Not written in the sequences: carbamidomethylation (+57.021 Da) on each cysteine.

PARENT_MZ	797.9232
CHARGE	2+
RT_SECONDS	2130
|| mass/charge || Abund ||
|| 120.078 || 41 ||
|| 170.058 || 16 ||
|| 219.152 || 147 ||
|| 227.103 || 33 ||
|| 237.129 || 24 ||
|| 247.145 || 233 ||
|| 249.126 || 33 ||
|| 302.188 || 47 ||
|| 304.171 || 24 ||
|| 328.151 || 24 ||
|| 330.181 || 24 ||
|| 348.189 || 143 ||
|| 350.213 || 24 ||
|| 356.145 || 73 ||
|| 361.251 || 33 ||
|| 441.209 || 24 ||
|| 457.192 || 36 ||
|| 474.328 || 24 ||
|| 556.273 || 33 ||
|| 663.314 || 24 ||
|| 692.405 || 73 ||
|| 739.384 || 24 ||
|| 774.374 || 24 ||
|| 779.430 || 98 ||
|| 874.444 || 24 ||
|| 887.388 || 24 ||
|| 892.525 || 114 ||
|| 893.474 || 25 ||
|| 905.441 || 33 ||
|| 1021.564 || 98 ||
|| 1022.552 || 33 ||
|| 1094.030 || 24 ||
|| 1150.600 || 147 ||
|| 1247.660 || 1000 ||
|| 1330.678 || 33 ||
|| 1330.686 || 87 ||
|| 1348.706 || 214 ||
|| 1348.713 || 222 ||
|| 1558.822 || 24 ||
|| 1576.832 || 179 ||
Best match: VFTPEEISSMILTK - very high, 99%
Modifications: none
Monoisotopic mass: 1593.8324 Da
Precursor error: -0.3 ppm
Intensity explained: 77%
Bonds covered: 9 of 13
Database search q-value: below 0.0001
Precursor neutral mass: 1593.832 Da
Residues the ladder does not order: V1-F2, S9-M10, L12-K14
Peak labels:
| m/z | ion |
|---|---|
| 120.078 | imm(F) |
| 219.152 | a2+ |
| 227.103 | internal PE |
| 247.145 | b2+ |
| 249.126 | internal FT |
| 328.151 | internal TPE |
| 330.181 | b3-H2O+ |
| 348.189 | b3+ |
| 356.145 | internal PEE |
| 361.251 | y3+ |
| 457.192 | internal TPEE |
| 474.328 | y4+ |
| 556.273 | b5-H2O+ |
| 692.405 | y6+ |
| 739.384 | y13-H2O++ |
| 779.430 | y7+ |
| 892.525 | y8+ |
| 1021.564 | y9+ |
| 1150.600 | y10+ |
| 1247.660 | y11+ |
| 1330.686 | y12-H2O+ |
| 1348.706 | y12+ |

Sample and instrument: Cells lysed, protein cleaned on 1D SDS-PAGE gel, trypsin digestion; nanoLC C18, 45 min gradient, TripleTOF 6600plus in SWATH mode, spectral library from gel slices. The sample: organism: Schwanniomyces etchellsii; strain: CECT 11406; material: yeast cells. Protease: trypsin. Spectrometer: TripleTOF 6600+.